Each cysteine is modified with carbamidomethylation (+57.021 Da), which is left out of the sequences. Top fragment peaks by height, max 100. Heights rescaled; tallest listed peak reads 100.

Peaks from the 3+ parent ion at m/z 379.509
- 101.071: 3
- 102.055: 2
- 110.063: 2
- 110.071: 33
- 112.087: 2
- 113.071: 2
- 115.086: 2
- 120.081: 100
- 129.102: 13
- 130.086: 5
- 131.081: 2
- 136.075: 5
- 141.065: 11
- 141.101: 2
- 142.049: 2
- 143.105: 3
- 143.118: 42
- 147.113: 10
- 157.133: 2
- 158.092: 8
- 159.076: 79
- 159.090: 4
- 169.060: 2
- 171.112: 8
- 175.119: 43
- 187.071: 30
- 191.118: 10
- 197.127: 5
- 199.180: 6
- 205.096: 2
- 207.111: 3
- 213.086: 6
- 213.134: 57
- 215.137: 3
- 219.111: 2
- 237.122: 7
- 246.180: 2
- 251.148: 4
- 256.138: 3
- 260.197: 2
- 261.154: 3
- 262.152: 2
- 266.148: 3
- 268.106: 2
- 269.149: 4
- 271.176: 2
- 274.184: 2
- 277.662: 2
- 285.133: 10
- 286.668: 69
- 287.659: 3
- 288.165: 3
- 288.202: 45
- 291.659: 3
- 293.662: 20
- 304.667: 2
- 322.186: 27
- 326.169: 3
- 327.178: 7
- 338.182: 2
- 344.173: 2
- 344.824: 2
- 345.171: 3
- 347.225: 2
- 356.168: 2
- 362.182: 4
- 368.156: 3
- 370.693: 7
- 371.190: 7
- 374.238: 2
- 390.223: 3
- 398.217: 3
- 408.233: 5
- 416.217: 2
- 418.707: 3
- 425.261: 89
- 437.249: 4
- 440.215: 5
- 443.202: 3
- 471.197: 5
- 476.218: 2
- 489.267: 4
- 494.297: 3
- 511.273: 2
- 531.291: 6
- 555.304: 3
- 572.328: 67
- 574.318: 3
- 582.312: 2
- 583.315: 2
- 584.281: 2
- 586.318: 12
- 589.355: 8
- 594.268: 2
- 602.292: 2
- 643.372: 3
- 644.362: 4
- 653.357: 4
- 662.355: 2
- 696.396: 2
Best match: NADFDHVYR
Conf.: secure, 99%
Alternatives: none
Mods: none | Monoisotopic mass: 1135.5047 Da | Backbone bonds with an ion: 7 of 8 | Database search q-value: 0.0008 | Residues whose order the peaks leave open: N1-A2
Assignments:
| m/z | ion |
|---|---|
| 110.071 | H immonium |
| 112.087 | R-NH3 immonium |
| 120.081 | F immonium |
| 136.075 | Y immonium |
| 158.092 | a2 |
| 169.060 | b2-NH3 |
| 175.119 | y1 |
| 287.659 | y4²⁺ |
| 338.182 | y2 |
| 345.171 | y5²⁺ |
| 418.707 | y6²⁺ |
| 437.249 | y3 |
| 476.218 | y7²⁺ |
| 574.318 | y4 |

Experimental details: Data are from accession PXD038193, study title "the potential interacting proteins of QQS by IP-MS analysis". The sample was taken from Arabidopsis thaliana. The digest was prepared with trypsin. Mass spectrometer LTQ, fragmentation HCD.